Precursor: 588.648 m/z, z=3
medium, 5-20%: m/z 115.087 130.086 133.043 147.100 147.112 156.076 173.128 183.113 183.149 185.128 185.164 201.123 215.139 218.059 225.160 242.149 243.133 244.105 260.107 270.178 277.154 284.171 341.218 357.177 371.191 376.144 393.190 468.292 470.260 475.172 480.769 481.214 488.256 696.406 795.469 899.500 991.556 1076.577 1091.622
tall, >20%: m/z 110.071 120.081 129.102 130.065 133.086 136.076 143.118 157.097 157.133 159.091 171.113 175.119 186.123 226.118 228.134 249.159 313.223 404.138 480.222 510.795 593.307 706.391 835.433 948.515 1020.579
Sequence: GLVC[Carbamidomethyl]GWAPQVEVLAHK, firm, 99%
PTMs: carbamidomethylation on C4
Molecular formula: C80H126N22O21S
Calculated monoisotopic mass: 1762.9189 Da
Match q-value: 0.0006
Stretches of unproven order: G1-L2, C4-W6, P8-Q9, E11-V12, L13-A14
Fragment matches:
immonium H 110.071
y1-H2O 129.102
y1-NH3 130.086
immonium C(cam) 133.043
a2 143.118
y1 147.112
immonium W 159.091
b2 171.113
b3 270.178
y2 284.171
int. QVE 357.177
int. C[Carbamidomethyl]GW 404.138
y4 468.292
int. C[Carbamidomethyl]GWA 475.172
y9²⁺ 510.795
y6 696.406
y7 795.469
y9 1020.579
y10 1091.622

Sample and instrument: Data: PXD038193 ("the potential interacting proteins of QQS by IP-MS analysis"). The biological material was derived from Arabidopsis thaliana. Conditions of this sample: material: anthers; time: flower stage 12-15; genotype: QQS overexpression (35S:QQS-Flag); extract: anti-FLAG immunoprecipitation. Proteolysis was carried out with trypsin. Measured on LTQ (HCD).